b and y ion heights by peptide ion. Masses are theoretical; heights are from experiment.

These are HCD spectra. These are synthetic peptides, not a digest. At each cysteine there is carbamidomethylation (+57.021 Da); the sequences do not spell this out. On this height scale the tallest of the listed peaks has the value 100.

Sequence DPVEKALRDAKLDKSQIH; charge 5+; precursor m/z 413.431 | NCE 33
156.0768 100 y1+
213.0870 5 b2+
242.6293 1 y4++
269.1608 14 y2+
306.6768 7 y5++
312.1554 2 b3+
323.5223 4 y8+++
347.2014 23 y9+++
364.1903 8 y6++
397.2194 3 y3+
420.7323 23 y7++
446.2576 1 b12+++
455.2613 14 b8++
475.2720 3 y12+++
484.2514 18 y4+
484.7798 5 y8++
498.9511 10 y13+++
512.7747 3 b9++
520.2984 2 y9++
527.2983 3 b14+++
541.6494 7 y14+++
584.6636 7 y15+++
612.3408 9 b11++
612.3464 9 y5+
617.6864 3 y16+++
712.4044 1 y12++
727.3734 8 y6+
747.9230 3 y13++
840.4574 3 y7+

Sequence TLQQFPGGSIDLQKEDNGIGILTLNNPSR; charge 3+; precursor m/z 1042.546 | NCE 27
175.1190 1 y1+
215.1390 6 b2+
262.1510 1 y2+
343.1976 7 b3+
359.2037 3 y3+
471.2562 12 b4+
473.2467 4 y4+
587.2896 5 y5+
618.3246 18 b5+
700.3737 4 y6+
772.3988 1 b7+
801.4213 10 y7+
829.4203 1 b8+
870.9656 3 y16++
914.5054 11 y8+
934.9949 1 y17++
936.4603 1 b17++
991.5369 3 y18++
1021.5131 1 b19++
1027.5895 2 y9+
1029.5364 1 b10+
1049.0504 3 y19++
1084.6110 17 y10+
1105.5924 2 y20++
1149.1084 2 y21++
1177.6191 3 y22++
1206.1299 5 y23++
1254.6562 100 y24++
1257.6473 1 b12+
1328.1904 19 y25++
1368.7594 4 y13+
1384.2167 8 b26++
1392.2197 6 y26++
1456.2490 1 y27++
1483.7864 2 y14+
1612.8290 2 y15+
1740.9238 1 y16+
1982.0665 1 y18+

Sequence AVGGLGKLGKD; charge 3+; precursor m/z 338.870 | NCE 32
134.0448 20 y1+
171.1128 33 b2+
228.1343 19 b3+
262.1397 28 y2+
309.1845 16 y6++
319.1612 60 y3+
365.7265 14 y7++
394.2372 11 y8++
422.7480 19 y9++
432.2453 51 y4+
560.3402 19 y5+
617.3617 100 y6+
844.4887 20 y9+

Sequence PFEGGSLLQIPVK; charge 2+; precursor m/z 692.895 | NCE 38
147.1128 42 y1+
245.1284 57 b2+
246.1812 15 y2+
343.2340 100 y3+
374.1711 21 b3+
431.1925 6 b4+
456.3181 21 y4+
488.2140 3 b5+
575.2460 5 b6+
584.3766 8 y5+
688.3301 9 b7+
697.4607 9 y6+
801.4141 9 b8+
810.5447 2 y7+
897.5768 4 y8+
929.4727 8 b9+
954.5983 3 y9+
1011.6197 14 y10+
1140.6624 11 y11+
1287.7307 5 y12+

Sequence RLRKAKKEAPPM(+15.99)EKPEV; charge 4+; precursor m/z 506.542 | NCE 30
118.0863 7 y1+
344.1816 8 y3+
361.2366 12 b9+++
393.5875 100 b10+++
423.2073 5 y7++
425.9384 16 b11+++
471.7337 34 y8++
474.9503 9 b12+++
505.8327 5 b8++
517.9645 4 b13+++
541.3513 49 b9++
560.6628 5 b14+++
589.8777 4 b10++
601.3192 6 y5+
636.0279 10 b16+++
711.9218 3 b12++
748.3546 7 y6+
845.4073 22 y7+
942.4601 3 y8+

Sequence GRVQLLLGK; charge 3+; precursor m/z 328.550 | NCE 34
147.1128 83 y1+
204.1343 100 y2+
214.1299 29 b2+
313.1983 19 b3+
317.2183 57 y3+
430.3024 16 y4+
441.2568 75 b4+
554.3409 27 b5+

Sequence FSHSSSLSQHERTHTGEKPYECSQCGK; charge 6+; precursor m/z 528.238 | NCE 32
147.1128 36 y1+
204.1343 53 y2+
235.1077 11 b2+
364.1649 100 y3+
372.1666 26 b3+
417.1931 10 b8++
459.1987 13 b4+
492.2235 34 y4+
564.7261 15 y9++
579.2555 63 y5+
614.2731 24 b11++
636.9576 28 b17+++
646.6246 18 y16+++
735.3251 46 y18+++
739.2862 32 y6+
772.3294 20 y13++

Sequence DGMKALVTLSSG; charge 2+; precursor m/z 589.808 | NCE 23
163.0713 100 y2+
250.1034 74 y3+
408.7178 14 b8++
464.2351 68 y5+
465.2599 44 b9++
508.7759 50 b10++
552.2919 74 b11++
715.3807 73 b7+
816.4284 70 b8+
929.5125 73 b9+
1016.5445 47 b10+

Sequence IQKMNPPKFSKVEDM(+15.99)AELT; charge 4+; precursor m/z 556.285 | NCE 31
120.0655 100 y1+
233.1496 18 y2+
242.1499 34 b2+
356.6942 2 b6++
370.2449 2 b3+
405.2206 1 b7++
433.2293 2 y4+
469.2680 3 b8++
501.2854 5 b4+
542.8022 2 b9++
548.2922 5 b14+++
586.3182 4 b10++
597.3040 8 b15+++
615.3283 21 b5+
620.9831 31 b16+++
663.9973 39 b17+++
699.9000 4 b12++
701.6920 6 b18+++
712.3810 5 b6+
764.4213 4 b13++
821.9347 4 b14++
861.4244 4 y15++
895.4524 3 b15++
930.9709 7 b16++
995.4922 9 b17++